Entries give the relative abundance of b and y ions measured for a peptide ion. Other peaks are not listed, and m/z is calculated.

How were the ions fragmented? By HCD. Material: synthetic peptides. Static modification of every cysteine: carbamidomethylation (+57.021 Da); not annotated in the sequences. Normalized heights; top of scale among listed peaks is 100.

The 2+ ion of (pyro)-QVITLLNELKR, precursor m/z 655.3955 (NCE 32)
    175.119 = 18 "y1"
    211.108 = 1 "b2"
    303.214 = 9 "y2"
    324.192 = 21 "b3"
    330.195 = 2 "y5^2"
    386.737 = 9 "y6^2"
    416.298 = 10 "y3"
    425.239 = 59 "b4"
    443.279 = 21 "y7^2"
    493.803 = 45 "y8^2"
    538.324 = 12 "b5"
    545.341 = 14 "y4"
    550.345 = 22 "y9^2"
    651.408 = 4 "b6"
    659.383 = 73 "y5"
    772.468 = 100 "y6"
    885.552 = 47 "y7"
    894.493 = 4 "b8"
    986.599 = 53 "y8"
    1099.683 = 2 "y9"

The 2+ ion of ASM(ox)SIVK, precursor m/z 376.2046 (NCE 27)
    147.113 = 57 "y1"
    159.076 = 37 "b2"
    246.181 = 37 "y2"
    297.170 = 7 "y5^2"
    306.112 = 4 "b3"
    340.686 = 39 "y6^2"
    359.265 = 7 "y3"
    393.144 = 6 "b4"
    446.297 = 59 "y4"
    506.228 = 2 "b5"
    593.333 = 86 "y5"
    680.365 = 100 "y6"

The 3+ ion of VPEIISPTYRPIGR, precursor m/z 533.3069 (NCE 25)
    197.128 = 14 "b2"
    326.171 = 11 "b3"
    439.255 = 7 "b4"
    480.275 = 7 "y8^2"
    523.791 = 36 "y9^2"
    580.333 = 64 "y10^2"
    636.875 = 64 "y11^2"
    701.396 = 100 "y12^2"
    749.922 = 36 "y13^2"

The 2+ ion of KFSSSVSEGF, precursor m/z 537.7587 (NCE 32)
    166.086 = 100 "y1"
    223.108 = 81 "y2"
    276.171 = 5 "b2"
    352.150 = 3 "y3"
    363.203 = 5 "b3"
    439.182 = 3 "y4"
    450.235 = 2 "b4"
    537.267 = 10 "b5"
    636.335 = 25 "b6"
    723.367 = 19 "b7"
    852.410 = 24 "b8"
    909.431 = 24 "b9"

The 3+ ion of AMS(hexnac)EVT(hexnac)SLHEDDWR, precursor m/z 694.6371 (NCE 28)
    175.119 = 3 "y1"
    203.085 = 9 "b2"
    361.198 = 100 "y2"
    476.225 = 12 "y3"
    591.252 = 7 "y4"
    720.295 = 14 "y5"
    721.307 = 2 "b5"
    857.354 = 36 "y6"
    940.413 = 15 "y12^2"
    970.438 = 13 "y7"
    1057.470 = 20 "y8"

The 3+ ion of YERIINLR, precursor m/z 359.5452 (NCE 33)
    175.119 = 71 "y1"
    225.111 = 3 "b3^2"
    288.203 = 17 "y2"
    293.113 = 3 "b2"
    392.761 = 33 "y6^2"
    402.246 = 43 "y3"
    449.214 = 33 "b3"
    457.283 = 100 "y7^2"
    515.330 = 21 "y4"
    562.298 = 9 "b4"
    628.414 = 22 "y5"

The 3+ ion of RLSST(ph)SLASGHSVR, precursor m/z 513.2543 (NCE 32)
    175.119 = 15 "y1"
    249.643 = 24 "y4^2"
    274.187 = 3 "y2"
    278.154 = 17 "y5^2"
    321.670 = 30 "y6^2"
    357.188 = 25 "y7^2"
    361.219 = 24 "y3"
    444.257 = 3 "b4"
    457.246 = 3 "y9^2"
    498.278 = 23 "y4"
    555.300 = 42 "y5"
    642.332 = 100 "y6"
    712.303 = 14 "b6"
    713.369 = 72 "y7"
    825.387 = 11 "b7"

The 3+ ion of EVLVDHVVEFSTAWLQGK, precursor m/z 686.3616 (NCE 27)
    147.113 = 9 "y1"
    204.134 = 30 "y2"
    229.118 = 40 "b2"
    332.193 = 25 "y3"
    342.202 = 6 "b3"
    351.700 = 6 "y6^2"
    396.716 = 4 "b7^2"
    402.224 = 10 "y7^2"
    445.277 = 43 "y4"
    510.772 = 7 "b9^2"
    584.306 = 11 "b10^2"
    627.822 = 4 "b11^2"
    631.356 = 100 "y5"
    693.357 = 4 "b6"
    702.393 = 77 "y6"
    751.394 = 10 "y13^2"
    792.425 = 15 "b7"
    803.441 = 55 "y7"
    806.904 = 5 "b14^2"
    808.907 = 12 "y14^2"
    858.441 = 18 "y15^2"
    890.473 = 55 "y8"
    891.493 = 35 "b8"
    914.983 = 73 "y16^2"
    964.517 = 6 "y17^2"
    1020.536 = 43 "b9"
    1037.542 = 22 "y9"
    1166.584 = 12 "y10"
    1167.604 = 21 "b10"
    1254.636 = 5 "b11"
    1265.652 = 10 "y11"
    1426.721 = 6 "b13"

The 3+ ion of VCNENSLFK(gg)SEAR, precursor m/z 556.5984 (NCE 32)
    175.119 = 15 "y1"
    246.156 = 35 "y2"
    260.106 = 18 "b2"
    352.688 = 10 "y5^2"
    374.149 = 3 "b3"
    375.199 = 13 "y3"
    426.222 = 23 "y6^2"
    462.231 = 88 "y4"
    482.764 = 4 "y7^2"
    503.192 = 5 "b4"
    583.302 = 3 "y9^2"
    617.235 = 6 "b5"
    647.823 = 7 "y10^2"
    704.267 = 7 "b6"
    704.369 = 71 "y5"
    704.844 = 5 "y11^2"
    784.860 = 7 "y12^2"
    817.351 = 3 "b7"
    851.437 = 100 "y6"
    964.521 = 22 "y7"
    1051.553 = 27 "y8"
    1165.596 = 21 "y9"
    1294.639 = 6 "y10"

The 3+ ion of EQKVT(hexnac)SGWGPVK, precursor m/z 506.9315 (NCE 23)
    147.113 = 78 "y1"
    258.108 = 77 "b2"
    343.234 = 34 "y3"
    400.255 = 88 "y4"
    485.272 = 94 "b4"
    586.335 = 67 "y5"
    631.343 = 15 "y10^2"
    643.356 = 73 "y6"
    730.388 = 100 "y7"

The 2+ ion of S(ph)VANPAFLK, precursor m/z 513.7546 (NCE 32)
    147.113 = 13 "y1"
    260.197 = 8 "y2"
    267.074 = 9 "b2"
    288.181 = 7 "y5^2"
    338.111 = 5 "b3"
    345.203 = 2 "y6^2"
    407.265 = 14 "y3"
    478.302 = 6 "y4"
    575.355 = 95 "y5"
    689.398 = 63 "y6"
    760.435 = 100 "y7"
    859.504 = 7 "y8"

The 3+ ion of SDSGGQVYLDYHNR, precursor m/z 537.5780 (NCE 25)
    175.119 = 2 "y1"
    203.066 = 48 "b2"
    289.162 = 7 "y2"
    290.098 = 4 "b3"
    295.146 = 4 "y4^2"
    426.221 = 10 "y3"
    490.733 = 19 "y7^2"
    540.267 = 16 "y8^2"
    589.284 = 8 "y4"
    604.296 = 4 "y9^2"
    632.807 = 25 "y10^2"
    661.318 = 34 "y11^2"
    704.311 = 22 "y5"
    704.834 = 100 "y12^2"
    762.347 = 16 "y13^2"
    817.395 = 17 "y6"
    980.458 = 29 "y7"
    1079.527 = 9 "y8"

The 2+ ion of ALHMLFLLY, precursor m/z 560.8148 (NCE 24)
    182.081 = 70 "y1"
    295.165 = 29 "y2"
    322.187 = 1 "b3"
    408.249 = 1 "y3"
    413.736 = 14 "b7^2"
    453.228 = 3 "b4"
    470.278 = 17 "b8^2"
    566.312 = 6 "b5"
    713.380 = 20 "b6"
    826.464 = 100 "b7"
    939.548 = 67 "b8"